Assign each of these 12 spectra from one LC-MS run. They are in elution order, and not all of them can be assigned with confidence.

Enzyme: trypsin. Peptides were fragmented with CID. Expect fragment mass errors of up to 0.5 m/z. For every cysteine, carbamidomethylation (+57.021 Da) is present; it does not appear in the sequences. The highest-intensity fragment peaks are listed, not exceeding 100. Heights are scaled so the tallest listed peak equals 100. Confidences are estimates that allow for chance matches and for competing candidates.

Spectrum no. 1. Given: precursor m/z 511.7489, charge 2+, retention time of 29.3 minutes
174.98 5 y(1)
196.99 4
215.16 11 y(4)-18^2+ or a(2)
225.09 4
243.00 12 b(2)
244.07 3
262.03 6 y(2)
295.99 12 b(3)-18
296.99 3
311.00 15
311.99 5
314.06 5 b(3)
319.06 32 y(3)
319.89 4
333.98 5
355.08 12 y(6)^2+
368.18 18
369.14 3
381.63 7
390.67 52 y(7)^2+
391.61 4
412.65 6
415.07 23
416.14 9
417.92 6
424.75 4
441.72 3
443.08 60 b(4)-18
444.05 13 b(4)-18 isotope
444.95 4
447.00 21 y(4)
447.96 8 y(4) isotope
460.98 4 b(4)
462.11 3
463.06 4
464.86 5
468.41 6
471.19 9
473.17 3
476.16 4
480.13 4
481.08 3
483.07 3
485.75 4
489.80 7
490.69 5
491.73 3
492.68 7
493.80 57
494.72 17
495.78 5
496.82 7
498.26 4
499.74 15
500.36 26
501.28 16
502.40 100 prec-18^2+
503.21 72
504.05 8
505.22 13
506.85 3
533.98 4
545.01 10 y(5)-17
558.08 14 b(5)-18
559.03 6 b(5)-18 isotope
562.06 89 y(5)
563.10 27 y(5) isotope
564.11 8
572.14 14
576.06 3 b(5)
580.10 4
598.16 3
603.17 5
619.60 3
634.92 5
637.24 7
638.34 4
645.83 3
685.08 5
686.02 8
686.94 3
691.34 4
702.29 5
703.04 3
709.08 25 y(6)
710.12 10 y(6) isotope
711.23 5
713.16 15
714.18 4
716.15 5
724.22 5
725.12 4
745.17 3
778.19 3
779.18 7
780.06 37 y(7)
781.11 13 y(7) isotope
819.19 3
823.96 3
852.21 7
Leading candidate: EIAFDQGSR (0.99)

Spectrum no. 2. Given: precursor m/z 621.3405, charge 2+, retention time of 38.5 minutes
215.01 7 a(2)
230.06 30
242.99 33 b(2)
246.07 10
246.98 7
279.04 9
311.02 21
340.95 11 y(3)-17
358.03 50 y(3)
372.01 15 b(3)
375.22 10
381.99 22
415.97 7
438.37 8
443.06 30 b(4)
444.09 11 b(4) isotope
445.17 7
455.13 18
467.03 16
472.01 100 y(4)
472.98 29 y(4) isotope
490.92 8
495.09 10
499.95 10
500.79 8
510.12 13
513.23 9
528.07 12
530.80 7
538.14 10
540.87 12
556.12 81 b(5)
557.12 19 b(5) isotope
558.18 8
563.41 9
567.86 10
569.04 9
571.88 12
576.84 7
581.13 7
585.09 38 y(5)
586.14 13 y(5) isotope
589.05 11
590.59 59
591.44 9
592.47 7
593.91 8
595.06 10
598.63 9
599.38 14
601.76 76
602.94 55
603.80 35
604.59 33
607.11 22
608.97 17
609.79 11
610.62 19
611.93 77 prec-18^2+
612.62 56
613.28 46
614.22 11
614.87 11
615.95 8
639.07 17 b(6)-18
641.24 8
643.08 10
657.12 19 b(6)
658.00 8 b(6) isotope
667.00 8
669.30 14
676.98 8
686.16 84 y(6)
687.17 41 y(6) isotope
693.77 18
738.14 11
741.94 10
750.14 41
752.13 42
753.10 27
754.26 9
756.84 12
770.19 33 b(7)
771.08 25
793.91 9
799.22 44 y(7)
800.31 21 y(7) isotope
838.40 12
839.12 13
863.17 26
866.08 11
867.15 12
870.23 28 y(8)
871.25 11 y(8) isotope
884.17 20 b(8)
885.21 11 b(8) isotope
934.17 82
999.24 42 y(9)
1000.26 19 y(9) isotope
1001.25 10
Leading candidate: LEEALTINPNK (0.99)

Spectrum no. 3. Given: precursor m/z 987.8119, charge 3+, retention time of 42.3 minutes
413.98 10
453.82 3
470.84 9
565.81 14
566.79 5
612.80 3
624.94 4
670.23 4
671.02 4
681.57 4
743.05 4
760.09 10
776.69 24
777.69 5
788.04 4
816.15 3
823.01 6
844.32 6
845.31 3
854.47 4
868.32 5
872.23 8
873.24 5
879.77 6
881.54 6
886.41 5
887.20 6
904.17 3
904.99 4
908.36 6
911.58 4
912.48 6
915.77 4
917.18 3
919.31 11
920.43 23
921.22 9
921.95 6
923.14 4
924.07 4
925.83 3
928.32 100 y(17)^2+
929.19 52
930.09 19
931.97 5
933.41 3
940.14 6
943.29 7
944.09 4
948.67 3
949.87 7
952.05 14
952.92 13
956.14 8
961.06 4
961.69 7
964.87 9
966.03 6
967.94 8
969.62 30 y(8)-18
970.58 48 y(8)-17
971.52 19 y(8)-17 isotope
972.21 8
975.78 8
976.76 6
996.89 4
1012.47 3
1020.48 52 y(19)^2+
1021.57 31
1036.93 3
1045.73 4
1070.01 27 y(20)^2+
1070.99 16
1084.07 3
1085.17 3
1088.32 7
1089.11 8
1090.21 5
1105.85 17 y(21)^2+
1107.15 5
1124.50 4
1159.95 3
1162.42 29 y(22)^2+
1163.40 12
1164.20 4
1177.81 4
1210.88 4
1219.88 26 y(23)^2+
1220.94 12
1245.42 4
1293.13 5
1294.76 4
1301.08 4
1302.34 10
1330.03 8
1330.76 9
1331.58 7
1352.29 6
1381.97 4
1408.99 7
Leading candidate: GGSTGYDNAVALPAGGRGDEEDLQKENIK (0.99)

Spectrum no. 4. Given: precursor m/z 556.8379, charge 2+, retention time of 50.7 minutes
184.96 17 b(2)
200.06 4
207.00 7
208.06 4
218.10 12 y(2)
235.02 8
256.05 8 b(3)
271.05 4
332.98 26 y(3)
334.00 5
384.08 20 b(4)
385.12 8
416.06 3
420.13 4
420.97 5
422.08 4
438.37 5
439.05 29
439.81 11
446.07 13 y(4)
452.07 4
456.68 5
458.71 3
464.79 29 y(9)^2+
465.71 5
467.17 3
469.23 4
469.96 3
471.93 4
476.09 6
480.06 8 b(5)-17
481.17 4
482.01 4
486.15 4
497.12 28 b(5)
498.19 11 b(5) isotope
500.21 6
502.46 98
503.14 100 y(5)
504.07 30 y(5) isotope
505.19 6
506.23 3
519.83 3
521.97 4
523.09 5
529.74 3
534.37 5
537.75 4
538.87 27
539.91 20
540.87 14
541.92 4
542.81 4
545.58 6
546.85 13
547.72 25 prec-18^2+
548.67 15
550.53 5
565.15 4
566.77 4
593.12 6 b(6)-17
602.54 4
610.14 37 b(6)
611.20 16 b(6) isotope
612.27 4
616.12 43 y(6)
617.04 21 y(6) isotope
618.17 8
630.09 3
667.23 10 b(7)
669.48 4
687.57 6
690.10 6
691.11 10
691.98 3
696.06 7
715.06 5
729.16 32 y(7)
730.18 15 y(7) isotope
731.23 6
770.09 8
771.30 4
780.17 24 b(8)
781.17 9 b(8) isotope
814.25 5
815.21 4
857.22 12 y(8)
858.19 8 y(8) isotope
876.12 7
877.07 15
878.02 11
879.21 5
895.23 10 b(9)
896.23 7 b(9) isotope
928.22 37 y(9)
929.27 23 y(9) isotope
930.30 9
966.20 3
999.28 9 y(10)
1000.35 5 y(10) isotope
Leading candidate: IAAQLLGLDAK (0.99)

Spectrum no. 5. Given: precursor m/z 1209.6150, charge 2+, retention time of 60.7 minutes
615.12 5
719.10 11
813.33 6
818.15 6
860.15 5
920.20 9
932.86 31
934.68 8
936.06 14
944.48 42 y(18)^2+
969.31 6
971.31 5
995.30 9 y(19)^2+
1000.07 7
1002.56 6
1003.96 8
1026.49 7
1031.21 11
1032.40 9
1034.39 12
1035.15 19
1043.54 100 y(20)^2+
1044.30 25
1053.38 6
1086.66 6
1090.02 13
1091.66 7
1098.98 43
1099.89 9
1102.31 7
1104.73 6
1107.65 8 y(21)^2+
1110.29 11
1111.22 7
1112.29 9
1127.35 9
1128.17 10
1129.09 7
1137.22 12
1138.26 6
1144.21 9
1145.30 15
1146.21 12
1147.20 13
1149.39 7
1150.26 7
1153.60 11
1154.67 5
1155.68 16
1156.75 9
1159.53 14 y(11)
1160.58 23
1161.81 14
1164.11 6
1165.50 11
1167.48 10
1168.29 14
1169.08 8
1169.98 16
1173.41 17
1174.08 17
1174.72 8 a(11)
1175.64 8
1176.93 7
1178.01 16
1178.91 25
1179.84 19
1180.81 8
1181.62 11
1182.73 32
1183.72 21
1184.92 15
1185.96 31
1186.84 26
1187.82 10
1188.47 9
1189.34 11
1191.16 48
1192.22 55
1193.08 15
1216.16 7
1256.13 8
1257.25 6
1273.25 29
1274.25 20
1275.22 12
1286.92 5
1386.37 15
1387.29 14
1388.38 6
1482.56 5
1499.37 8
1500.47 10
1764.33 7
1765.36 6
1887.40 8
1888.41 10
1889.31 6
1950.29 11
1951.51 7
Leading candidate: GFQPTPYQLLGGGANVVNHGYTK (0.99)

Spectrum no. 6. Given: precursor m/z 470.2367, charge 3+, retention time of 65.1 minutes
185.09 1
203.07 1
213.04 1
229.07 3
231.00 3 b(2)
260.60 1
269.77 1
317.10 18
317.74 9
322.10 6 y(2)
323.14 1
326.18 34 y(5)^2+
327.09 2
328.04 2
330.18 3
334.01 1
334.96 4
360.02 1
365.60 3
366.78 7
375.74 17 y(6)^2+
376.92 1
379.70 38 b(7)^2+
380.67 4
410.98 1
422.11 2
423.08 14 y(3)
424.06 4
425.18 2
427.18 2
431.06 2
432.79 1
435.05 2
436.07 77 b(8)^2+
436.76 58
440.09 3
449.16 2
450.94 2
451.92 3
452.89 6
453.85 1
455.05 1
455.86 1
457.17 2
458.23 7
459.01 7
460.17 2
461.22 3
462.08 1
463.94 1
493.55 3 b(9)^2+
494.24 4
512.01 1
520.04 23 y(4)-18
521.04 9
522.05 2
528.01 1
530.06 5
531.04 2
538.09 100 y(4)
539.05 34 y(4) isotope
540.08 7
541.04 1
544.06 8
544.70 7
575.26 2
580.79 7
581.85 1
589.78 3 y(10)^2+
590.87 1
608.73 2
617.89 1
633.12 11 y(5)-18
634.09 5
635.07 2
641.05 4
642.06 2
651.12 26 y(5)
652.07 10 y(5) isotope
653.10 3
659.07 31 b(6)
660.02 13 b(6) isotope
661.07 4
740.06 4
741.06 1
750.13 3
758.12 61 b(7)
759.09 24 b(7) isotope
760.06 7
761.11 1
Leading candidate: TEEIADVLDTFR (0.99)

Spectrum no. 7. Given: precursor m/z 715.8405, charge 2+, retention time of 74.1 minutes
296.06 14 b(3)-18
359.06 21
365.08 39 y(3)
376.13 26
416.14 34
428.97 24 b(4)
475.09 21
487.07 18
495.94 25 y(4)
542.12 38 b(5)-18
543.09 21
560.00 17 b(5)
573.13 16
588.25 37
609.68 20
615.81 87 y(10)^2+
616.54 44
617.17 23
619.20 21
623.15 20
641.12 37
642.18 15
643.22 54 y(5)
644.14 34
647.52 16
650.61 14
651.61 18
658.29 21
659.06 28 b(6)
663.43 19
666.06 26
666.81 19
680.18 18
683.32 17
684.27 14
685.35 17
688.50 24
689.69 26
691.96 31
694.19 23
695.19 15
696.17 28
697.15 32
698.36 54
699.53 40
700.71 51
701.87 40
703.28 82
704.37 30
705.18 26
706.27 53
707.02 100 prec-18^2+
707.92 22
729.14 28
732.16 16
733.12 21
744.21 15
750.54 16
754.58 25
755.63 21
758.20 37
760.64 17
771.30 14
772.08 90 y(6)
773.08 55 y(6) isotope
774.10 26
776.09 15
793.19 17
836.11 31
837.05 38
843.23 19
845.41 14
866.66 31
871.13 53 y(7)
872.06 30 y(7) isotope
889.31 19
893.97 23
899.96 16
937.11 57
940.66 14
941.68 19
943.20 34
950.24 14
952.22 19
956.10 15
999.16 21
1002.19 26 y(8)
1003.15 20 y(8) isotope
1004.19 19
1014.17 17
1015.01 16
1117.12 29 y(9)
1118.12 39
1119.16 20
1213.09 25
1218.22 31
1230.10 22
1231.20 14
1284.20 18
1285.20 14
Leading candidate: VTIDMVEM(ox)MFAK (0.75); alternatively VTIDMVEMM(ox)FAK (0.25)

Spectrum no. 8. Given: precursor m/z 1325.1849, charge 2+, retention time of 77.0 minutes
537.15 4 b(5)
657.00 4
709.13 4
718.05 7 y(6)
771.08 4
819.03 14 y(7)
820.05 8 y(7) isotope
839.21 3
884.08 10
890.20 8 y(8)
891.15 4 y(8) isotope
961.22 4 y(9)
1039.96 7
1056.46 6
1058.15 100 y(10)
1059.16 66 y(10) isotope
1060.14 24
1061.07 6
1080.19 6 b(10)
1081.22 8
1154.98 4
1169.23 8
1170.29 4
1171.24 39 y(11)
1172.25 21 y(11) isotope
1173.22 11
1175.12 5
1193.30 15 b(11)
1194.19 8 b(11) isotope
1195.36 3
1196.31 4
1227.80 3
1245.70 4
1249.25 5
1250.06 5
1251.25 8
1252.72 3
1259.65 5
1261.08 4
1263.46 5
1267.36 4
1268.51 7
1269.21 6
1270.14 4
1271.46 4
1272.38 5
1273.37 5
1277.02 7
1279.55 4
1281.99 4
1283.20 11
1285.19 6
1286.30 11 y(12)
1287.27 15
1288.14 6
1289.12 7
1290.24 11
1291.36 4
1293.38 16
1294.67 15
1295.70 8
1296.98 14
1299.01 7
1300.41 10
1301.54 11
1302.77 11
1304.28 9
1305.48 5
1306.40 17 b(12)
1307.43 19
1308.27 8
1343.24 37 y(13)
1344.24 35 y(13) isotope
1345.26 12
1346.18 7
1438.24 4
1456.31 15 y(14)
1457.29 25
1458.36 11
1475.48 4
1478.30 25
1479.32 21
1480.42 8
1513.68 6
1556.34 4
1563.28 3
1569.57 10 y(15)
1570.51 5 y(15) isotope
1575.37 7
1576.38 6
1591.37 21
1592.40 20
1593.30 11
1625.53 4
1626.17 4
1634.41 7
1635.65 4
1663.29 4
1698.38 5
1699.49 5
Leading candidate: IPIVNPSTEEIIGDIPAATAEDVER (0.98)

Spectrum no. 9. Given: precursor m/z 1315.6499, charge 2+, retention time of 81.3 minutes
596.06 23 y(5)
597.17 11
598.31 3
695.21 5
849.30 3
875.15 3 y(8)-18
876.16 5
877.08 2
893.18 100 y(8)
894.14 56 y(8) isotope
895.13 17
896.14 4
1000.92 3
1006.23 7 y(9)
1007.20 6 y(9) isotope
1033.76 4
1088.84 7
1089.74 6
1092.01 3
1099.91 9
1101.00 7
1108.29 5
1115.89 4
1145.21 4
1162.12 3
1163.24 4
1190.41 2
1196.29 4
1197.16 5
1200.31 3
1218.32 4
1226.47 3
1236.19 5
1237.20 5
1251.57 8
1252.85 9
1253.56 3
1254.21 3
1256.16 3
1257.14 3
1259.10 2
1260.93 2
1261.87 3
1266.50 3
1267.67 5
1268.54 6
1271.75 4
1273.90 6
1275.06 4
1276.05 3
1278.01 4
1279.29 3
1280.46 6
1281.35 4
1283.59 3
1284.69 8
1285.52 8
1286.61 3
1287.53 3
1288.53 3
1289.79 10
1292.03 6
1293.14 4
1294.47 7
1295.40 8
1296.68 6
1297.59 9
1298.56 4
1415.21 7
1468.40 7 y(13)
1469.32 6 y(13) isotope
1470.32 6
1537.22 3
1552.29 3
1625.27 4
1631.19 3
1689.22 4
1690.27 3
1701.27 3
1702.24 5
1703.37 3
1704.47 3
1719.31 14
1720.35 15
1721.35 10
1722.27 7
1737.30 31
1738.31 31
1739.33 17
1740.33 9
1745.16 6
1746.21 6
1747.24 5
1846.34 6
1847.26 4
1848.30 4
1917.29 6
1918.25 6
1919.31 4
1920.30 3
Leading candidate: TSLVNVVATGGYSEDMIPTVGFNMK (0.90)

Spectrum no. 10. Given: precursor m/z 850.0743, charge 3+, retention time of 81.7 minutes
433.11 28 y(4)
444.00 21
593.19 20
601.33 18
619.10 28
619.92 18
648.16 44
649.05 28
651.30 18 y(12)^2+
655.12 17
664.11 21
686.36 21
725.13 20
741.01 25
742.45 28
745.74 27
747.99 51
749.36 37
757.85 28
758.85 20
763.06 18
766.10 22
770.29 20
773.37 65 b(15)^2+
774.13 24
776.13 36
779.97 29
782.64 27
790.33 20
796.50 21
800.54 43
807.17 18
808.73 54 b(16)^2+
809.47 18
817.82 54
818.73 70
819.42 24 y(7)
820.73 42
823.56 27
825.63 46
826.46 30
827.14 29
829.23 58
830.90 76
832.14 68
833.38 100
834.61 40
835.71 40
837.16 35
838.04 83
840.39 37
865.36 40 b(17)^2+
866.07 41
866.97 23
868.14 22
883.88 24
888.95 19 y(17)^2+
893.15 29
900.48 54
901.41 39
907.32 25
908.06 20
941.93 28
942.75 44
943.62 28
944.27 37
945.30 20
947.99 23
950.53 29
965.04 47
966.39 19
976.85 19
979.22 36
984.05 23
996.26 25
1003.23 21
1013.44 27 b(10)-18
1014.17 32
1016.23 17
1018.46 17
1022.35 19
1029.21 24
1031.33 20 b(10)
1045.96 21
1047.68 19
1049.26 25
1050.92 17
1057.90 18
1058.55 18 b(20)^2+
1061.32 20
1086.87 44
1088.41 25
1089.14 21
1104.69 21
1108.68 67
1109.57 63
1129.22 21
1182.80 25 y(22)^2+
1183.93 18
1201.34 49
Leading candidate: AIELDTESDGSEVQAALAEWTGQK (0.90)

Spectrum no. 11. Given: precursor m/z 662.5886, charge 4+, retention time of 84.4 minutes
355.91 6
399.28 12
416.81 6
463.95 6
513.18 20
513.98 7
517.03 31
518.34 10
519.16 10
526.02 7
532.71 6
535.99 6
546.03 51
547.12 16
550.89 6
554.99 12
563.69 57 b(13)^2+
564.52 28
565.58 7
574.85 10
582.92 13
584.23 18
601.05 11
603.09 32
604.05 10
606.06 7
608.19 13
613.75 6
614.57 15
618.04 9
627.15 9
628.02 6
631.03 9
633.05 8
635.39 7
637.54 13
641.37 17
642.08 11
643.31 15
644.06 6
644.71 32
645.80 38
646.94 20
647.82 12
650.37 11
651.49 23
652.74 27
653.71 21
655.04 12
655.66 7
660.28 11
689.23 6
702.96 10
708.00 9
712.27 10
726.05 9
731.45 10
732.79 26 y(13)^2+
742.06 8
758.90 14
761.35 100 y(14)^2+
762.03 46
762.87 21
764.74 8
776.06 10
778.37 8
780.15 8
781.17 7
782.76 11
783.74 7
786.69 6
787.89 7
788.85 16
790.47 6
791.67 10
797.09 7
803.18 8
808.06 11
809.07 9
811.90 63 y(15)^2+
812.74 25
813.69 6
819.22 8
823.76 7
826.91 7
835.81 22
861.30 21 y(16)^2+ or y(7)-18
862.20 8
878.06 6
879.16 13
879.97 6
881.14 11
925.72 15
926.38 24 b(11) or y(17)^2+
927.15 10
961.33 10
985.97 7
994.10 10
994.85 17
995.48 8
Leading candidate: AAAAAGLTVAEVTGSNVVSVAEDELM(ox)R (0.99)

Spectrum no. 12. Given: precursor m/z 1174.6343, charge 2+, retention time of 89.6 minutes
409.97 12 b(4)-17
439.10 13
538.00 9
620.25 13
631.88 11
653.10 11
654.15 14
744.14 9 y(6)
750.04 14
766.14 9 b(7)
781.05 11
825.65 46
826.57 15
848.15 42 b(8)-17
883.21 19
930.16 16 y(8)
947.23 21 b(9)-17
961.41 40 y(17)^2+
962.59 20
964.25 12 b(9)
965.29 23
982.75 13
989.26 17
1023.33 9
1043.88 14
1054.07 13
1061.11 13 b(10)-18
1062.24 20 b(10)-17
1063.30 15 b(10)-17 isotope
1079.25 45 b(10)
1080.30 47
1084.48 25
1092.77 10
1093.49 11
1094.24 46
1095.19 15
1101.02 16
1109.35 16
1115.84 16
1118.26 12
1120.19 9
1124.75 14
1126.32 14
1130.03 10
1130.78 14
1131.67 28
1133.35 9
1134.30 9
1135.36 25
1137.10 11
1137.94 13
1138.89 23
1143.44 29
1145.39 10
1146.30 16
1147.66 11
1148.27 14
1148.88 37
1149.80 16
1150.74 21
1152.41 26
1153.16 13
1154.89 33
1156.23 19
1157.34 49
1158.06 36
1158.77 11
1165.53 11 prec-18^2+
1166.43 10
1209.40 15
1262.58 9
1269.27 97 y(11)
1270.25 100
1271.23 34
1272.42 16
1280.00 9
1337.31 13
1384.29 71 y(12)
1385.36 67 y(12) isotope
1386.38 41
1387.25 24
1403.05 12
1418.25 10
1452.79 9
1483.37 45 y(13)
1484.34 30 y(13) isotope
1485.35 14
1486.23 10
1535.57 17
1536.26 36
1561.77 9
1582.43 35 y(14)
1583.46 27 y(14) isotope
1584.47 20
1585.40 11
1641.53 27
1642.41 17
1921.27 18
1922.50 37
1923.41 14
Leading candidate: QLNAPLEVVDPEIADIIELEK (0.90)